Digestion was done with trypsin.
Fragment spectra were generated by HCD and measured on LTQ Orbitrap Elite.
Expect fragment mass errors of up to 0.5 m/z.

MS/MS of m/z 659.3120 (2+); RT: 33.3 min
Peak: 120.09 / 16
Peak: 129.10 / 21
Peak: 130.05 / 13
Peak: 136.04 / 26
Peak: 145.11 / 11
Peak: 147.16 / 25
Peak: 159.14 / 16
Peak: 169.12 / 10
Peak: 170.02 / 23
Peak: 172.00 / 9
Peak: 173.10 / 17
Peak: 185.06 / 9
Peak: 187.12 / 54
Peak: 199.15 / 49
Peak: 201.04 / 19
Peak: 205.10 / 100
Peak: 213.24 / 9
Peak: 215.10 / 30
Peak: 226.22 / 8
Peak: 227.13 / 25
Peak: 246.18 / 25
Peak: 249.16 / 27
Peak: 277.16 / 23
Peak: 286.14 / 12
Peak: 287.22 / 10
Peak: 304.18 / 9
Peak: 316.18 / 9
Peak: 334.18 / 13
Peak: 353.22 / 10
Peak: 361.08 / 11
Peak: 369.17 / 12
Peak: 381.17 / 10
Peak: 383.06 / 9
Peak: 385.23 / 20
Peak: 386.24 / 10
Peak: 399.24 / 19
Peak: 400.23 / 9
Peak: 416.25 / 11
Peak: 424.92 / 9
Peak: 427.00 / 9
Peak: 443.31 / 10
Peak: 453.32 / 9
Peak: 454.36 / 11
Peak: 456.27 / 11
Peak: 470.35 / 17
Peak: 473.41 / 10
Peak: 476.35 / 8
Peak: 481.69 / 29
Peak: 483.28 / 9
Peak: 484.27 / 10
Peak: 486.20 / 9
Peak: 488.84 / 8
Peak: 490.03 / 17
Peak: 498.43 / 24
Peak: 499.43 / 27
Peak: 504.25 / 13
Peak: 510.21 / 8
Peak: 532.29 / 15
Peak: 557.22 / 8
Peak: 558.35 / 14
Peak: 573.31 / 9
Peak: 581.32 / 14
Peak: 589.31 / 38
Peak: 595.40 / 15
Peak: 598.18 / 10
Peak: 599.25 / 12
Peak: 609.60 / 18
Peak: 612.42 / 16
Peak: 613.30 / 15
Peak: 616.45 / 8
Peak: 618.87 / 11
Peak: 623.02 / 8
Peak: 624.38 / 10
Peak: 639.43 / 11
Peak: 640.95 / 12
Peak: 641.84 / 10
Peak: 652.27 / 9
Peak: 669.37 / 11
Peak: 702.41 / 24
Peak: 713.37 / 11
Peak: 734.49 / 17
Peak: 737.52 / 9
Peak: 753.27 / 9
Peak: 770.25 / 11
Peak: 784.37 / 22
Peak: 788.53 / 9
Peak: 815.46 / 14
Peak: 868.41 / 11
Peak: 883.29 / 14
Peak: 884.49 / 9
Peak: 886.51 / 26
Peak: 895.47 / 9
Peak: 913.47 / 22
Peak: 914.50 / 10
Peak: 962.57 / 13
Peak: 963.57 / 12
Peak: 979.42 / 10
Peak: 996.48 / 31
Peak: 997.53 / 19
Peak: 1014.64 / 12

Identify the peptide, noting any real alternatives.
LLGDVNGDETVDA (99%)

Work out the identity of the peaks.
205.10: y2
304.18: y3
227.13: b2
399.24: b4
498.43: b5
612.42: b6
669.37: b7
784.37: b8
913.47: b9
187.12: y2-18
286.14: y3-18
381.17: b4-18
895.47: b9-18
996.48: b10-18
199.15: a2
470.35: a5
914.50: b9+i
997.53: b10-18+i

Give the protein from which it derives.
Endoglucanase F (celCCF, P37698, Ruminiclostridium cellulolyticum), residues 664 to 676.

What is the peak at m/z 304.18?
At m/z 304.18: y3, corresponding to the last 3 residues (VDA), charge 1+.

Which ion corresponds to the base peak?
The peak at m/z 205.10 is the ion y2, which here means the last 2 residues (DA), charge 1+.